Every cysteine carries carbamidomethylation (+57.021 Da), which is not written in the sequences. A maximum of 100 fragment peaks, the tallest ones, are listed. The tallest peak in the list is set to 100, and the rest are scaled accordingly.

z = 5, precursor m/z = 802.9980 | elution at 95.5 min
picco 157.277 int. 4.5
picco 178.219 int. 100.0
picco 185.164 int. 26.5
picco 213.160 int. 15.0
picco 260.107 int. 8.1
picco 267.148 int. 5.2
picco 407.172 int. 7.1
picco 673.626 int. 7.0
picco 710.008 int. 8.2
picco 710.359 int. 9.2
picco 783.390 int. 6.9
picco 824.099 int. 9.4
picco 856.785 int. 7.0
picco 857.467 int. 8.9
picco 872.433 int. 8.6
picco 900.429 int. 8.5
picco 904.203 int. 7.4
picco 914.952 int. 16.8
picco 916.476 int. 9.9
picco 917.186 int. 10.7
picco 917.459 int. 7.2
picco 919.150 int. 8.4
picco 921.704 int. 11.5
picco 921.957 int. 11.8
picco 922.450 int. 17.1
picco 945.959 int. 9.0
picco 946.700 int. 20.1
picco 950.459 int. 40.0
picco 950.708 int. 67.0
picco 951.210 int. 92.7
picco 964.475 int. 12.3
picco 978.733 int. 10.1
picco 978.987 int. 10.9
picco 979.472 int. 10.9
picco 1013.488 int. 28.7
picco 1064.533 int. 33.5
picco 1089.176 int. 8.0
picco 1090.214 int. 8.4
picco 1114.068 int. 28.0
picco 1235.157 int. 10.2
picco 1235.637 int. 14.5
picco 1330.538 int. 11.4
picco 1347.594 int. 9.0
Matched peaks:
914.952  y14(2+)
964.475  y15(2+)
1064.533  y17(2+)
1114.068  y18(2+)
1235.157  y19(2+)
856.785  y20(3+)
213.160  b2
185.164  a2
Peptide: VLDAESMHDCVSVVK[GG]VSIVNHLEFLRDEELEER
Estimated confidence: 60%

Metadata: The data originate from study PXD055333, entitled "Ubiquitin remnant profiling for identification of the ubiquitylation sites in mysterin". The sample originates from Homo sapiens. Conditions of this sample: strain: HEK293T; material: cells; genotype: mysterin RING finger mutant (H4014N) overexpression; extract: K-ε-GG ubiquitin remnant peptide enrichment. The peptides come from proteins digested with trypsin. MS instrument: Orbitrap Fusion Lumos | fragmentation: HCD.